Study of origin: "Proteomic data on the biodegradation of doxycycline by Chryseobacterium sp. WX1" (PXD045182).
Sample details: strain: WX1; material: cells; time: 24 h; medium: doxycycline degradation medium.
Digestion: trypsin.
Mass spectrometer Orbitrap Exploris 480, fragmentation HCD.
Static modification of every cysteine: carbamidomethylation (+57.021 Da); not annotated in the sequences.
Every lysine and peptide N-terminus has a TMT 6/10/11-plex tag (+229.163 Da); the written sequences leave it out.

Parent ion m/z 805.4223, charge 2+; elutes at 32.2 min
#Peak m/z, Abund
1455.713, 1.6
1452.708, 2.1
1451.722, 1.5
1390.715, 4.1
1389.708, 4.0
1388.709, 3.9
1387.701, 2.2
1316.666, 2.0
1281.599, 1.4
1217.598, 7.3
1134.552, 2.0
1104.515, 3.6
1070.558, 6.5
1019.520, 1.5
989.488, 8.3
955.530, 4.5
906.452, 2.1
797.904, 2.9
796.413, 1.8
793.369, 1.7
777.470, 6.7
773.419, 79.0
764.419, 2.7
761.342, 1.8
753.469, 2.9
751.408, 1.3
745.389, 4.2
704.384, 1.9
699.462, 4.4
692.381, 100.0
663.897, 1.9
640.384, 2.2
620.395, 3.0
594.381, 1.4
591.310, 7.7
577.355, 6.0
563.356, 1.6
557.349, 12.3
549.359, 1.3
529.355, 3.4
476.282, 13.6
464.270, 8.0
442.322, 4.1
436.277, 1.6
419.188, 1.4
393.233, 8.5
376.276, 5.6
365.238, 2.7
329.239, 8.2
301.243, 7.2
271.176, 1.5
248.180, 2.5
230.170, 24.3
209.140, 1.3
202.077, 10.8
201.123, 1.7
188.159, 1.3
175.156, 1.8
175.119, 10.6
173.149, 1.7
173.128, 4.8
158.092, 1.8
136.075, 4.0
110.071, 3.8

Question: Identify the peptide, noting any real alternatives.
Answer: VLDM[+15.9949]ISDDTSLR - very strong, 99%

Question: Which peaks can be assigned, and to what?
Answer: 773.419 [parent-CH4SO 2+], 230.170 [whole tag], 476.282 [y4], 557.349 [b3], 175.119 [y1], 989.488 [y9-CH4SO], 329.239 [b1], 591.310 [y5], 1217.598 [b9-H2O], 301.243 [a1], 1070.558 [b8-CH4SO], 955.530 [b7-CH4SO], 442.322 [b2], 1104.515 [y10-CH4SO], 529.355 [a3], 753.469 [b5-CH4SO], 640.384 [b4-CH4SO], 906.452 [y8], 1134.552 [b8], 704.384 [b4], 158.092 [y1-NH3], 796.413 [parent-H2O 2+], 793.369 [y7], 1019.520 [b7], 271.176 [y2-NH3], 1281.599 [y11]